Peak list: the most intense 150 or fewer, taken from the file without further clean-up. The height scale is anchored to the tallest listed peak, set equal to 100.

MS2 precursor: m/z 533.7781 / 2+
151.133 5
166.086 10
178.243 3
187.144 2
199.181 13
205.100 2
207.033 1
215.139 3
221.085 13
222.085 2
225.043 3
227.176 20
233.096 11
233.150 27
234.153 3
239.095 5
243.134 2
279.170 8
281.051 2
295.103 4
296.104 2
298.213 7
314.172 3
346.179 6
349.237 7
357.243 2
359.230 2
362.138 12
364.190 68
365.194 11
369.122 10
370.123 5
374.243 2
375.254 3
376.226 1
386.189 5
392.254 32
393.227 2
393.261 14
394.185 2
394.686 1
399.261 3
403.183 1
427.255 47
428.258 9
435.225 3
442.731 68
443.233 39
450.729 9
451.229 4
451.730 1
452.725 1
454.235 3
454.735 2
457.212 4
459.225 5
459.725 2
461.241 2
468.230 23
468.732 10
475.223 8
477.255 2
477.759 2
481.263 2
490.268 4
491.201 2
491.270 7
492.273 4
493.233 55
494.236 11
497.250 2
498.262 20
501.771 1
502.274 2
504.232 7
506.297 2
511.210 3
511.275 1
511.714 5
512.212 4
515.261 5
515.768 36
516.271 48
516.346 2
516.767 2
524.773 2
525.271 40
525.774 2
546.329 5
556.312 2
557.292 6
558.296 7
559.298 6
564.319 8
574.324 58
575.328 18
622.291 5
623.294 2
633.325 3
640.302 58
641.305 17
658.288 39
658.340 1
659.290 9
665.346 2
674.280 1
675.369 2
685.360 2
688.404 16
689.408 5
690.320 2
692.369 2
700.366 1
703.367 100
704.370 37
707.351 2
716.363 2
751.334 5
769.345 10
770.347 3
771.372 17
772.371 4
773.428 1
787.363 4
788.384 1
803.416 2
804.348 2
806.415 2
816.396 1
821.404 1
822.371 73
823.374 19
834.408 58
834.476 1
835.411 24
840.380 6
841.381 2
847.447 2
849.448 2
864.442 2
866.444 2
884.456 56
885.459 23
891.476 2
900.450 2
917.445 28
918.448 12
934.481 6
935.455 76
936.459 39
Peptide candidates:
#1 ILAEFEMTL, probability 99%
Chemical formula: C49H79N9O15S
Precursor error: +0.0 ppm
Matched intensity: 56%
Bonds covered: 7 of 8
Precursor neutral mass: 1065.542 Da
Residues whose order the peaks leave open: none
Identified fragments:
  199.181 a2
  205.100 MT-CO internal
  215.139 y2-H2O
  227.176 b2
  233.096 MT internal
  233.150 y2
  234.153 y2 13C
  298.213 b3
  314.172 LAE internal
  346.179 y3-H2O
  362.138 EMT internal
  364.190 y3
  365.194 y3 13C
  399.261 a4
  427.255 b4
  428.258 b4 13C
  461.241 LAEF internal
  475.223 y4-H2O
  493.233 y4
  494.236 y4 13C
  524.773 p-H2O^2
  546.329 a5
  556.312 b5-H2O
  574.324 b5
  575.328 b5 13C
  622.291 y5-H2O
  623.294 y5-H2O 13C
  640.302 y5
  641.305 y5 13C
  675.369 a6
  685.360 b6-H2O
  703.367 b6
  704.370 b6 13C
  751.334 y6-H2O
  769.345 y6
  770.347 y6 13C
  806.415 a7
  816.396 b7-H2O
  822.371 y7-H2O
  823.374 y7-H2O 13C
  834.408 b7
  835.411 b7 13C
  840.380 y7
  841.381 y7 13C
  917.445 b8-H2O
  918.448 b8-H2O 13C
  935.455 b8
  936.459 b8 13C

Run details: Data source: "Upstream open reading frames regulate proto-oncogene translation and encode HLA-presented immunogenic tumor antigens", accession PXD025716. Species: Homo sapiens. The samples were not digested with a protease. Which fragmentation method? CID.